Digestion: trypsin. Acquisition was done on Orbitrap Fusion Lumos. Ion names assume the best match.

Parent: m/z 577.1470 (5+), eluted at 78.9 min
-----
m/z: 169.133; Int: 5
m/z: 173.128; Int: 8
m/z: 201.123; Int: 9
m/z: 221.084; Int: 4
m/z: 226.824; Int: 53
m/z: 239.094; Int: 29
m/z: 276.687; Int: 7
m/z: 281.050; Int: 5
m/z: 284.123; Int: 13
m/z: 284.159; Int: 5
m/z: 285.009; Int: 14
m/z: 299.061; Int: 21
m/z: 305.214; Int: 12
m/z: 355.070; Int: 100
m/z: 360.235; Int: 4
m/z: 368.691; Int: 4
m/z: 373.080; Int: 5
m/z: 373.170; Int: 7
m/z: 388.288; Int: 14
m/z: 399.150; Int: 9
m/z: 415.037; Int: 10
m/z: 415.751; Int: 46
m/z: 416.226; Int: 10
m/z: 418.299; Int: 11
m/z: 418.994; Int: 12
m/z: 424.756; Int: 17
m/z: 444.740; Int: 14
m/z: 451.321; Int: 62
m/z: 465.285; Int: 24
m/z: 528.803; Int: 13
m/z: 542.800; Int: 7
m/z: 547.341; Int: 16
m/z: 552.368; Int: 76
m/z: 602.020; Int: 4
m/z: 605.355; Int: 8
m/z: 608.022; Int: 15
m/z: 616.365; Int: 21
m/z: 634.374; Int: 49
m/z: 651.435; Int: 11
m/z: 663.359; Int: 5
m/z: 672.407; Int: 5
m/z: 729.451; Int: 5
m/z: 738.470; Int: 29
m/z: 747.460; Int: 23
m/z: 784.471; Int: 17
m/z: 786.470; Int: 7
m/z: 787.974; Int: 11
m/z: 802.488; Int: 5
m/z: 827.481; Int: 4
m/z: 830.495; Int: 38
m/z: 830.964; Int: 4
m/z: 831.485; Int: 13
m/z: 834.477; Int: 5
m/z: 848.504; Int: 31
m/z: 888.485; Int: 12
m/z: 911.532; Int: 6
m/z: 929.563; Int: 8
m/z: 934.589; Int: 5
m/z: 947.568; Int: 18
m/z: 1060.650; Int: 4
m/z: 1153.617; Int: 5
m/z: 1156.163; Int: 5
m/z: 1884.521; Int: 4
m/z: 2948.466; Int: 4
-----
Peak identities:
451.321  y1
552.368  y2
276.687  y2++
651.435  y3
738.470  y4
934.589  y6
827.481  y10++
911.532  y12++
608.022  y12+++
418.299  b1
547.341  b2
634.374  b3
747.460  b4
848.504  b5
947.568  b6
1060.650  b7
616.365  b3-H2O
729.451  b4-H2O
830.495  b5-H2O
929.563  b6-H2O
173.128  internal SI-CO
201.123  internal SI
284.123  internal PAD
284.159  internal PVS
399.150  internal PADD
605.355  internal DK(tmtpro)G
663.359  internal DDK(tmtpro)
305.214  tag ion
Interpretation: (tmtpro)-LESITVLPADDK(tmtpro)GPVSVTK(tmtpro)
Probability: 0.99
Mods: a TMTpro tag on the N-terminus, a TMTpro tag on K12 and a TMTpro tag on K19
Formula: C111[13C]21H224N24[15N]6O39
Cleavages seen: 13 of 18
Observed mass: 2880.699 Da
Residues the ladder does not order: P8-A9, D10-G13, P14-V15